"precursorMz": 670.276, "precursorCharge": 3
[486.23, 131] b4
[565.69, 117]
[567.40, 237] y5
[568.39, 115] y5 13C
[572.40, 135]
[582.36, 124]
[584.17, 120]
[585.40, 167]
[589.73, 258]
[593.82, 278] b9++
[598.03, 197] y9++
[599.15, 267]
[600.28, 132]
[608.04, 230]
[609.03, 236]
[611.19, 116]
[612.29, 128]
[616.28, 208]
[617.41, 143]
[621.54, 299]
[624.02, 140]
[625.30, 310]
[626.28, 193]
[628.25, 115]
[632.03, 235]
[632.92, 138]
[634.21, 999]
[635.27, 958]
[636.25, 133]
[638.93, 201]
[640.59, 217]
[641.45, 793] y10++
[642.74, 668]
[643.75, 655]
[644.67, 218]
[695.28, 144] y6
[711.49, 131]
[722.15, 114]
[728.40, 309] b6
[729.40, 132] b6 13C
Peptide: INEELESQY[Phospho]QQSMDSK [0.80]; alternatively INEELES[Phospho]QYQQSMDSK [0.05]
Source protein: Small acidic protein (SMAP, O00193)
Protein positions: 76-91
Protein's organism: Homo sapiens

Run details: Derived from Homo sapiens. The study identifies direct substrates of the tyrosine phosphatase SHP2 (PTPN11) by combining three phosphoproteomic experiments in SHP2-knockout HEK293 cells re-expressing wild-type or substrate-trapping (C459S/D425A) SHP2 after EGF stimulation. The experiments are pull-down of the trapping mutant complex, global phosphotyrosine profiling, and an in vitro dephosphorylation assay of vanadate-released trapped substrates. DOK1 pull-downs were used for validation. Experimental condition: strain: HEK293 SHP2 knockout; material: cells; genotype: SHP2 C459S/D425A substrate-trapping mutant; treatment: EGF; extract: global, PT66 phosphotyrosine antibody and PolyMAC enrichment. Protease: trypsin. Measured on LTQ Orbitrap Velos (CID). Fragment masses are of low resolution, good to about 0.5 m/z.